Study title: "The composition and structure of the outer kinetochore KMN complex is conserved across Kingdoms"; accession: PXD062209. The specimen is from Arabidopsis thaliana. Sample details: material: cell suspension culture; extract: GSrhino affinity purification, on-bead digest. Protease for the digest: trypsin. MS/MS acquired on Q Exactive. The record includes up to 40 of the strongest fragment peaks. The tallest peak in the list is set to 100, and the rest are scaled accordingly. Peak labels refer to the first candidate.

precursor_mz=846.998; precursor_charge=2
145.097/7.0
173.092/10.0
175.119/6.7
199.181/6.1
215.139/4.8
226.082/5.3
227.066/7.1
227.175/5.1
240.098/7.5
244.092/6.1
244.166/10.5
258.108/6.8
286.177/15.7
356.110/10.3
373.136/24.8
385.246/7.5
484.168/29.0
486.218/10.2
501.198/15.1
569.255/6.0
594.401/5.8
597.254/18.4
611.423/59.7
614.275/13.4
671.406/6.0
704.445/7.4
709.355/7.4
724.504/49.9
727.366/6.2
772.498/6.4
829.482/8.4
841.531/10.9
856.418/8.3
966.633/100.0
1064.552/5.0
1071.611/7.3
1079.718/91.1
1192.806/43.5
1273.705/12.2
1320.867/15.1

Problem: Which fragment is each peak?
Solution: y1 +R at 175.119; y5 at 611.423; y6 +I at 724.504; y8 +EI at 966.633; y9 +L at 1079.718; y10 +L at 1192.806; y11 +Q at 1320.867; b2 +QD at 244.092; b3 +E at 373.136; b4 +Q at 501.198; b5 +L at 614.275; b6 +L at 727.366; b7 +E at 856.418; y5-NH3 at 594.401; b2-H2O at 226.082; b2-NH3 at 227.066; b3-NH3 at 356.110; b4-NH3 at 484.168; b5-NH3 at 597.254; b6-H2O at 709.355; b9-H2O at 1064.552; int. LL-CO at 199.181; int. LL at 227.175; int. EQ-H2O at 240.098; int. EQ at 258.108; int. DEQL at 486.218

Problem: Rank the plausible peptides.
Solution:
#1 QDEQLLEIIPLILR | 99%

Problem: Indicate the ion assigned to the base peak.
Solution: Peak m/z 966.633 -> y8: the last 8 residues (EIIPLILR), charge 1+.